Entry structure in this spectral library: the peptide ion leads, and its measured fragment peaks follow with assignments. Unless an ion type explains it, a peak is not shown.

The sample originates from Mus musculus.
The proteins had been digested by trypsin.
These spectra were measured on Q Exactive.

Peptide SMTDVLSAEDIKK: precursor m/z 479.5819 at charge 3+
  102.06, 13 (Imm-E)
  104.05, 18 (Imm-M)
  129.10, 100 (y1-H2O)
  130.09, 22 (y1-NH3)
  147.11, 31 (y1)
  191.08, 100 (a2)
  219.08, 28 (b2)
  257.20, 7 (y2-H2O)
  275.21, 37 (y2)
  288.12, 9 (SAE internal)
  298.14, 6 (TDV-H2O internal)
  316.11, 19 (AED internal)
  316.15, 33 (TDV internal)
  348.12, 5 (MTD internal)
  388.29, 21 (y3)
  403.15, 30 (SAED internal)
  417.14, 6 (b4-H2O)
  435.15, 8 (b4)
  503.32, 12 (y4)
  632.36, 12 (y5)
  703.40, 16 (y6)
  790.43, 56 (y7)
  903.51, 26 (y8)
Assignment confidence: very strong

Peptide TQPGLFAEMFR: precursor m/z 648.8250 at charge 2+
  101.07, 9 (Imm-Q)
  120.08, 67 (Imm-F)
  127.09, 14 (PG-CO internal)
  155.08, 70 (PG internal)
  158.09, 7 (y1-NH3)
  175.12, 29 (y1)
  201.09, 3 (AE internal)
  202.12, 7 (a2)
  212.10, 10 (b2-H2O)
  230.11, 43 (b2)
  268.17, 36 (PGL internal)
  305.16, 10 (y2-NH3)
  348.15, 8 (FAE internal)
  415.23, 7 (PGLF internal)
  436.20, 7 (y3-NH3)
  453.23, 17 (y3)
  582.27, 13 (y4)
  653.31, 21 (y5)
  800.37, 33 (y6)
  913.46, 9 (y7)
  970.48, 28 (y8)
  1050.51, 7 (y9-NH3)
  1067.53, 100 (y9)
Assignment confidence: very strong

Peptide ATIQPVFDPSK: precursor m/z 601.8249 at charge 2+
  101.07, 23 (Imm-Q)
  120.08, 10 (Imm-F)
  129.10, 31 (y1-H2O)
  130.09, 18 (y1-NH3)
  145.10, 13 (a2)
  147.11, 31 (y1)
  155.08, 16 (b2-H2O)
  169.13, 28 (PV-CO internal)
  173.09, 23 (b2)
  185.09, 10 (PS internal)
  187.14, 19 (TI-CO internal)
  197.13, 34 (PV internal)
  215.14, 9 (TI internal)
  216.13, 7 (y2-H2O)
  234.14, 20 (y2)
  242.15, 29 (IQ internal)
  268.17, 35 (b3-H2O)
  313.19, 9 (y3-H2O)
  331.20, 100 (y3)
  344.20, 5 (PVF internal)
  446.22, 17 (y4)
  459.22, 28 (PVFD internal)
  593.29, 19 (y5)
  692.36, 6 (y6)
  789.41, 60 (y7)
  900.45, 10 (y8-NH3)
Assignment confidence: very strong

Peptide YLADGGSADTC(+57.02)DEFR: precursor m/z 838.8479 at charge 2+
  136.08, 100 (Imm-Y)
  175.12, 12 (y1)
  249.16, 78 (a2)
  277.15, 31 (b2)
  300.15, 4 (LAD internal)
  322.19, 13 (y2)
  451.23, 13 (y3)
  726.29, 5 (y5)
  827.33, 19 (y6)
  942.36, 7 (y7)
  1013.40, 9 (y8)
  1100.43, 6 (y9)
  1157.45, 6 (y10)
  1214.48, 17 (y11)
  1329.50, 10 (y12)
  1400.54, 13 (y13)
Assignment confidence: very strong

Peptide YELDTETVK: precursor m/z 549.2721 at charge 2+
  102.06, 10 (Imm-E)
  129.10, 11 (y1-H2O)
  130.09, 7 (y1-NH3)
  136.08, 100 (Imm-Y)
  147.11, 10 (y1)
  189.09, 4 (DT-CO internal)
  201.12, 3 (TV internal)
  213.09, 3 (TE-H2O internal)
  217.08, 3 (DT internal)
  231.10, 4 (TE internal)
  246.18, 5 (y2)
  265.12, 29 (a2)
  293.11, 13 (b2)
  347.23, 6 (y3)
  577.32, 6 (y5)
  692.35, 6 (y6)
  805.43, 8 (y7)
  934.47, 2 (y8)
Assignment confidence: very strong